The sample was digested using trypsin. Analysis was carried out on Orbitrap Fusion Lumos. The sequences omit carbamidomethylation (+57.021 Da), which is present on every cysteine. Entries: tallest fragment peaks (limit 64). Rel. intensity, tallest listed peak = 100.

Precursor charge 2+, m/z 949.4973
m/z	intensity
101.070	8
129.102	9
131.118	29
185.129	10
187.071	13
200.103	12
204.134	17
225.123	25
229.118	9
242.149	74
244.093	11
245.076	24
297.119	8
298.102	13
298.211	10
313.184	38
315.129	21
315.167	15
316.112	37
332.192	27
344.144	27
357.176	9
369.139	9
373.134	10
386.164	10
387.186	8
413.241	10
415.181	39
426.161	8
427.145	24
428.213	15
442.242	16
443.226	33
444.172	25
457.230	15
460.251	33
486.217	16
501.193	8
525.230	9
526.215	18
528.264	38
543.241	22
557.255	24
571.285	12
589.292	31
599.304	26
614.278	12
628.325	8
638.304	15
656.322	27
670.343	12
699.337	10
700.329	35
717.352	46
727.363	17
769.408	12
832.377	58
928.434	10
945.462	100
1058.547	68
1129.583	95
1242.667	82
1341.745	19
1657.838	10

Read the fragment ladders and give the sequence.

The precursor at m/z 949.4973, charge 2+, has a neutral mass of 1896.980 Da.

In the y series, reading runs from the C-terminus and begins at water plus a proton (19.018):
y2 204.134: +185.116 = a gap (could be G + K, in either order)
y3 332.192: +128.058 = Q
y4 460.251: +128.059 = Q
y5 589.292: +129.041 = E
y6 717.352: +128.060 = Q
y7 832.377: +115.025 = D
y8 945.462: +113.085 = L/I
y9 1058.547: +113.085 = L/I
y10 1129.583: +71.036 = A
y11 1242.667: +113.084 = L/I
y12 1341.745: +99.078 = V
Remaining mass between the last y ion and MH+: 556.24 = an unresolved gap

From a start of one proton (1.007), the b ions read from the N-terminal end:
b2 242.149: +241.142 = a gap (could be L/I + Q, in either order)
b3 313.184: +71.035 = A
b4 428.213: +115.029 = D
b5 557.255: +129.042 = E
b6 656.322: +99.067 = V
b7 769.408: +113.086 = L/I

Combined: [gap 241.142]ADEVLALLDQEQQ[gap 185.116]. These steps give only the mass of each gap. Each L may be isoleucine.

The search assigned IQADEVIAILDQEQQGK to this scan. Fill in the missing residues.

IQ accounts for the 241.142 gap (calc. 241.143).
GK accounts for the 185.116 gap (calc. 185.116).
Total: 1896.979 Da calculated, 1896.980 Da from the precursor.

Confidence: high, 99%
Ions assigned: 204.134 y(2), 332.192 y(3), 460.251 y(4), 589.292 y(5), 717.352 y(6), 832.377 y(7), 945.462 y(8), 1058.547 y(9), 1129.583 y(10), 1242.667 y(11), 1341.745 y(12), 242.149 b(2), 313.184 b(3), 428.213 b(4), 557.255 b(5), 656.322 b(6), 769.408 b(7), 129.102 y(1)-H2O, 315.167 y(3)-NH3, 442.242 y(4)-H2O, 443.226 y(4)-NH3, 571.285 y(5)-H2O, 699.337 y(6)-H2O, 700.329 y(6)-NH3, 928.434 y(8)-NH3, 225.123 b(2)-NH3, 628.325 a(6), 185.129 internal IA, 187.071 internal AD, 200.103 internal QA, 229.118 internal EV, 244.093 internal DQ, 245.076 internal DE, 298.102 internal ADE-H2O, 298.211 internal IAI, 315.129 internal QAD, 316.112 internal ADE, 344.144 internal DEV, 357.176 internal LDQ, 373.134 internal DQE, 386.164 internal QEQ, 413.241 internal EVIA, 415.181 internal ADEV, 444.172 internal QADE, 457.230 internal DEVI, 486.217 internal LDQE, 501.193 internal DQEQ, 101.070 Q immonium